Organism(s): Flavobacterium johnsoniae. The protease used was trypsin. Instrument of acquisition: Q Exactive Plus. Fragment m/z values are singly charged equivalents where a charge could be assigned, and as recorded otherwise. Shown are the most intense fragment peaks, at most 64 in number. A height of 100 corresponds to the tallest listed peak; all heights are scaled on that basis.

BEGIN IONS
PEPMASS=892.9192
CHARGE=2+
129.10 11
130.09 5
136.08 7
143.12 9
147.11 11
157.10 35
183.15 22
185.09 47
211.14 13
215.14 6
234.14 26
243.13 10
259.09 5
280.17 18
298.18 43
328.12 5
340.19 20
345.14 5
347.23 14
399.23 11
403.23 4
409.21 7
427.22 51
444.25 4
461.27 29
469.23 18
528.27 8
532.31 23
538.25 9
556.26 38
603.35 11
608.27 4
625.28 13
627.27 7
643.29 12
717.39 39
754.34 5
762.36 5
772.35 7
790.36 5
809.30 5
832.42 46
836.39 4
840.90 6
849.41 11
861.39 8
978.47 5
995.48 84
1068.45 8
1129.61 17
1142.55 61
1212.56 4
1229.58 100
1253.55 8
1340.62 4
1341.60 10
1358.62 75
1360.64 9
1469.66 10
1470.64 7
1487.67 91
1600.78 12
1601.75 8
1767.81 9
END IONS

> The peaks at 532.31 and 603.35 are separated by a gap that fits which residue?
A residue mass of 71.04, that of alanine (A), matches the observed gap of 71.04.

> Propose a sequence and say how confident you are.
SPIEESFYDNAANLSK - 99%

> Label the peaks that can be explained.
147.11  y1
234.14  y2
347.23  y3
461.27  y4
532.31  y5
603.35  y6
717.39  y7
832.42  y8
995.48  y9
1142.55  y10
1229.58  y11
1358.62  y12
1487.67  y13
849.41  y15^2+
185.09  b2
298.18  b3
427.22  b4
556.26  b5
643.29  b6
790.36  b7
1068.45  b9
129.10  y1-H2O
130.09  y1-NH3
444.25  y4-NH3
1212.56  y11-NH3
1340.62  y12-H2O
1341.60  y12-NH3
1469.66  y13-H2O
1470.64  y13-NH3
840.90  y15-NH3^2+
280.17  b3-H2O
409.21  b4-H2O
538.25  b5-H2O
625.28  b6-H2O
772.35  b7-H2O
157.10  a2
399.23  a4
528.27  a5
183.15  PI-CO internal
211.14  PI internal
215.14  IE-CO internal
243.13  IE internal
259.09  EE internal
340.19  PIE internal
469.23  PIEE internal
136.08  imm(Y)

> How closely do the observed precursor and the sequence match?
Referenced to the computed m/z of 892.9205, the error is -1.5 ppm.

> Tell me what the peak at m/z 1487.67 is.
The peak at m/z 1487.67 is assigned to y13, which represents the last 13 residues (EESFYDNAANLSK), charge 1+.